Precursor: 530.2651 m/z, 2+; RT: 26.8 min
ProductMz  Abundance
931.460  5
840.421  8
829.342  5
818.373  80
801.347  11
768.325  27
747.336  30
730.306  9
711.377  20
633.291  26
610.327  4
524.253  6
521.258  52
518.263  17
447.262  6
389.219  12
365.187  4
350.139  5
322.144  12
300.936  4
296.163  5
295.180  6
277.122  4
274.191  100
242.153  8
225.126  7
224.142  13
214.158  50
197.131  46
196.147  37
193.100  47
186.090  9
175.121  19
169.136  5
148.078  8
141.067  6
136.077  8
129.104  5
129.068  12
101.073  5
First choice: QIANDEDVR
Match confidence: 99%
Modified residues: none; Molecular formula: C42H70N14O18; Monoisotopic mass: 1058.4993 Da; Precursor error: +15.5 ppm; Bonds covered: 8 of 8; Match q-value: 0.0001; Protein match: Helicase loader DnaI (dnaI, A0A9Q3SVX5); Residues: 29-37; Taxon: Leuconostoc gasicomitatum; Order not shown by the fragments: none
Peak labels: 175.12 = y1, 274.19 = y2, 389.22 = y3, 518.26 = y4, 633.29 = y5, 747.34 = y6, 818.37 = y7, 931.46 = y8, 242.15 = b2, 730.31 = y6-NH3, 801.35 = y7-NH3, 224.14 = b2-H2O, 225.13 = b2-NH3, 295.18 = b3-H2O, 296.16 = b3-NH3, 524.25 = b5-H2O, 768.33 = b7-H2O, 101.07 = a1, 214.16 = a2, 521.26 = precursor-H2O^2+, 186.09 = int(AN)

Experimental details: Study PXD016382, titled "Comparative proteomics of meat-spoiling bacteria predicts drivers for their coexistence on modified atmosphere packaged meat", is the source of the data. Sample conditions: material: bacterial cells; medium: meat simulation medium; time: exponential growth phase. The protease here was trypsin. Spectra were acquired by HCD fragmentation; the instrument was Q Exactive HF-X.